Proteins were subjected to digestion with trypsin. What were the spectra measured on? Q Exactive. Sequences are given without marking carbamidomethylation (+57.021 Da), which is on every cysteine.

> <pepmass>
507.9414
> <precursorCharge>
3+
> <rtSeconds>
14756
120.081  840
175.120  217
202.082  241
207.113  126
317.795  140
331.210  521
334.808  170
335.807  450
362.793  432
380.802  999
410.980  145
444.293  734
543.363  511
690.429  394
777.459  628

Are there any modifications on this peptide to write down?
No, none to report.

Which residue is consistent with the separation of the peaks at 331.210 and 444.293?
The residue mass of leucine or isoleucine (L/I) is 113.084, which matches the gap of 113.083.

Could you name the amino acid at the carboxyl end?
Residue: arginine (R).

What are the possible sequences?
SNLMDAISFVLGVR
Confidence: 0.99

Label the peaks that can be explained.
120.081 = immonium F | 444.293 = y4 | 777.459 = y7 | 331.210 = y3 | 543.363 = y5 | 690.429 = y6 | 202.082 = b2 | 175.120 = y1

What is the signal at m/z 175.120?
At m/z 175.120: y1, corresponding to the last residue (R), charge 1+.

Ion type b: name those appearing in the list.
b2.

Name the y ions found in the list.
y1, y3, y4, y5, y6 and y7.